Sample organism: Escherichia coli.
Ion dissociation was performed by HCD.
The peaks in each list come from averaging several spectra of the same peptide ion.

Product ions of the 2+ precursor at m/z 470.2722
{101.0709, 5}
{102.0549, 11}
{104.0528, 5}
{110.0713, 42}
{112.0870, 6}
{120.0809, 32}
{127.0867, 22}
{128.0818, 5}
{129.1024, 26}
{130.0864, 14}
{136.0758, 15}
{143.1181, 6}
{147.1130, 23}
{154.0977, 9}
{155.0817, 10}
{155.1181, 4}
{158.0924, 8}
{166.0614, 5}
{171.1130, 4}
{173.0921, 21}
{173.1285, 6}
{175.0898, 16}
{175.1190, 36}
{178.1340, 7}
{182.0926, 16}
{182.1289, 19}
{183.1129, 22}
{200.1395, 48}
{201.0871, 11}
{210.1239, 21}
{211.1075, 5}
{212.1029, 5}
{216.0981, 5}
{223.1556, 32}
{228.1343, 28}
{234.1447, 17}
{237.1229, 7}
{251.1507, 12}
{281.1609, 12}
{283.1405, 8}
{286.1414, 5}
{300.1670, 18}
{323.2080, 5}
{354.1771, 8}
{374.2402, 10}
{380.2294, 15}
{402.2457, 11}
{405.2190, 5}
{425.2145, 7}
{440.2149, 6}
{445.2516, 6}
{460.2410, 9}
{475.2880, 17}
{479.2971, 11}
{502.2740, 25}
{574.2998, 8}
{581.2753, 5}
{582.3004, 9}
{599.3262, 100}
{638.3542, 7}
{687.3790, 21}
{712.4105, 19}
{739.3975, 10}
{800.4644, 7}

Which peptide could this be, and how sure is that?
QVIPGGAAAR, almost certain

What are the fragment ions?
  175.12 y1
  445.25 y5
  502.27 y6
  599.33 y7
  300.17 y7 2+
  712.41 y8
  228.13 b2
  158.09 y1-NH3
  582.30 y7-NH3
  210.12 b2-H2O
  211.11 b2-NH3
  323.21 b3-H2O
  101.07 a1
  200.14 a2
  212.10 internal PGG
  283.14 internal PGGA
  354.18 internal PGGAA
  425.21 internal PGGAAA
  112.09 R-NH3 immonium